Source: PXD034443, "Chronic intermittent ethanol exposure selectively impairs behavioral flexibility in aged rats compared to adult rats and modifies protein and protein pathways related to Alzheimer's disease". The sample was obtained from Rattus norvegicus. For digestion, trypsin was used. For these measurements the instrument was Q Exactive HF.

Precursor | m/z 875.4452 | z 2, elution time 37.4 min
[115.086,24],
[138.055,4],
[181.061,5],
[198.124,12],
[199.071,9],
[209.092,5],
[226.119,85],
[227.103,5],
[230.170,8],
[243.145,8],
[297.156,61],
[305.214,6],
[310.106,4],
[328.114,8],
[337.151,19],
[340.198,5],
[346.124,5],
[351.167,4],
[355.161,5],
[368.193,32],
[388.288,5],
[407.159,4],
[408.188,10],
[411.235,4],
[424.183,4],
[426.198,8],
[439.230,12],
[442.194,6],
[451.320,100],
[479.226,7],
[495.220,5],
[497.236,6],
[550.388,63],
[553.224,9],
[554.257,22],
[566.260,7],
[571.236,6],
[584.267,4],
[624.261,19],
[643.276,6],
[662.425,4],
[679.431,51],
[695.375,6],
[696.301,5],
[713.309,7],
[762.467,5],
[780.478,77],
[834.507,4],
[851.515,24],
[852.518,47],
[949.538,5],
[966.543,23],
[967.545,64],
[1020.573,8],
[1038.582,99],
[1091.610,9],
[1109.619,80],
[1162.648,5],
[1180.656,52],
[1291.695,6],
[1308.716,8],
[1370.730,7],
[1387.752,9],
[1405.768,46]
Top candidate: ESEPQAAADATEVK(+304.21)
Confidence: high
Could also be: none
Modifications: a TMTpro tag on K14
Theoretical neutral mass: 1748.8753 Da
Matched intensity: 45%
Bond coverage: 9 of 13
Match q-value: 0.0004
Protein: Brain acid soluble protein 1 (Basp1, Q05175)
Protein positions: 39-52
Protein's organism: Rattus norvegicus
Observed mass: 1748.876 Da
Order not shown by the fragments: E1-E3, P4-Q5
Annotated peaks:
451.320  y1
550.388  y2
679.431  y3
780.478  y4
851.515  y5
966.543  y6
346.124  b3
571.236  b5
713.309  b7
762.467  y4-H2O
199.071  b2-H2O
328.114  b3-H2O
553.224  b5-H2O
624.261  b6-H2O
297.156  int. PQA
337.151  int. EPQ-H2O
355.161  int. EPQ
368.193  int. PQAA
426.198  int. EPQA
439.230  int. PQAAA
442.194  int. SEPQ
554.257  int. PQAAAD
305.214  cleaved tag